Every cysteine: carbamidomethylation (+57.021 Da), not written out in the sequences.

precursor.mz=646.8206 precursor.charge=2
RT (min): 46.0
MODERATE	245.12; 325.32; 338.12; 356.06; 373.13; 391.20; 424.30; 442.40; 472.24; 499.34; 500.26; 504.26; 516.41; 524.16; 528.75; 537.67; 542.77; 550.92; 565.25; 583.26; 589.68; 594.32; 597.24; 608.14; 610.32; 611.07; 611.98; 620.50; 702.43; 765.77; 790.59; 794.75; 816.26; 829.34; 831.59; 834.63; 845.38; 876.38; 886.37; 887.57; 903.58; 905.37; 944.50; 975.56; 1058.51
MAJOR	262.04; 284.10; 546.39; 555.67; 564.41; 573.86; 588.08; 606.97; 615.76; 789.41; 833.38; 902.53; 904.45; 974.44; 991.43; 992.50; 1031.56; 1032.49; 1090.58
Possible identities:
- TTVSAKNSLENE - high, 99%
Molecular formula: C52H89N15O23 | Calculated monoisotopic mass: 1291.6256 Da | Precursor mass error: +0.8 ppm | Explained intensity: 38% | Cleavages seen: 8 of 11 | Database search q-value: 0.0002 | Taxon: Schizosaccharomyces pombe | Observed mass: 1291.627 Da | Order not fixed by the main ion series: K6-N7, N11-E12
Identified fragments: 262.04 = y2; 391.20 = y3; 504.26 = y4; 833.38 = y7; 904.45 = y8; 991.43 = y9; 1090.58 = y10; 702.43 = b7; 789.41 = b8; 902.53 = b9; 1031.56 = b10; 245.12 = y2-NH3; 373.13 = y3-H2O; 284.10 = b3-H2O; 790.59 = b8 M+1; 903.58 = b9 M+1; 905.37 = y8 M+1; 992.50 = y9 M+1; 1032.49 = b10 M+1

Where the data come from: Sample organism: Schizosaccharomyces pombe OY26. Sample details: strain: oy26; material: whole cell lysate; extract: in-gel digest with GluC. The digesting enzyme was Glu-C. The fragmentation method was CID, and the measurements were made on LTQ Orbitrap Elite. Fragment masses are of low resolution, good to about 0.5 m/z.